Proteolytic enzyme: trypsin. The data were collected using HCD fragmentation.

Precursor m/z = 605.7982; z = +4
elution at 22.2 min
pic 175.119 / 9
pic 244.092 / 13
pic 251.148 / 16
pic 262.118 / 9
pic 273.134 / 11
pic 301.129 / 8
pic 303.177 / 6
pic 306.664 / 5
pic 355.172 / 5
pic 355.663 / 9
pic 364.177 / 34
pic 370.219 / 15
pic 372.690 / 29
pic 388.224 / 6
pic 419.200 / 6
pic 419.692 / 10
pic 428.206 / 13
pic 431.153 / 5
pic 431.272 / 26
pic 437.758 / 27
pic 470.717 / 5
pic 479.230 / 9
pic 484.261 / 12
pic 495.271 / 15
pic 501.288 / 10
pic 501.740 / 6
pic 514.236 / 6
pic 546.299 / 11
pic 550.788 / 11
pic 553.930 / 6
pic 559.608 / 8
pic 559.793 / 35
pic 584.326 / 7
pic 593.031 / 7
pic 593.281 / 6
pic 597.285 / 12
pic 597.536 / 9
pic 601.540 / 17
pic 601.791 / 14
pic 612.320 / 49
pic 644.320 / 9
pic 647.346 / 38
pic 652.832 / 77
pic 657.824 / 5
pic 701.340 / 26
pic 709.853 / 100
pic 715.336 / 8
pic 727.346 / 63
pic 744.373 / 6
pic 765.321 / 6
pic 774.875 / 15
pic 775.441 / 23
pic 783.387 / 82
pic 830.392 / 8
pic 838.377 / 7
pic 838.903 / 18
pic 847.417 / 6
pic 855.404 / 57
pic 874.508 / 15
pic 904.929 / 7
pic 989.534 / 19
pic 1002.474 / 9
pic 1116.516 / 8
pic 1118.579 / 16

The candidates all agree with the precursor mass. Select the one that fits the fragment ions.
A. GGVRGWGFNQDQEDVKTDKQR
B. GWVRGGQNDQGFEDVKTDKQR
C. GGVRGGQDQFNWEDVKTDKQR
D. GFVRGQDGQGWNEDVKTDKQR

GGVRGGQDQFNWEDVKTDKQR, labeled C.

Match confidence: 0.99
Fragment matches:
175.119,y1
303.177,y2
431.272,y3
546.299,y4
647.346,y5
775.441,y6
388.224,y6^2+
874.508,y7
437.758,y7^2+
989.534,y8
495.271,y8^2+
1118.579,y9
559.793,y9^2+
652.832,y10^2+
709.853,y11^2+
783.387,y12^2+
847.417,y13^2+
904.929,y14^2+
370.219,b4
484.261,b6
612.320,b7
306.664,b7^2+
727.346,b8
364.177,b8^2+
855.404,b9
428.206,b9^2+
1002.474,b10
501.740,b10^2+
1116.516,b11
550.788,y9-H2O^2+
644.320,y10-NH3^2+
701.340,y11-NH3^2+
774.875,y12-NH3^2+
838.903,y13-NH3^2+
355.172,b8-H2O^2+
355.663,b8-NH3^2+
838.377,b9-NH3
419.200,b9-H2O^2+
419.692,b9-NH3^2+
765.321,b14-NH3^2+
584.326,a7
601.540,precursor-NH3^4+
244.092,internal QD
262.118,internal FN
273.134,internal NW-CO
301.129,internal NW
431.153,internal WED
601.791,precursor-NH3^4+ M+1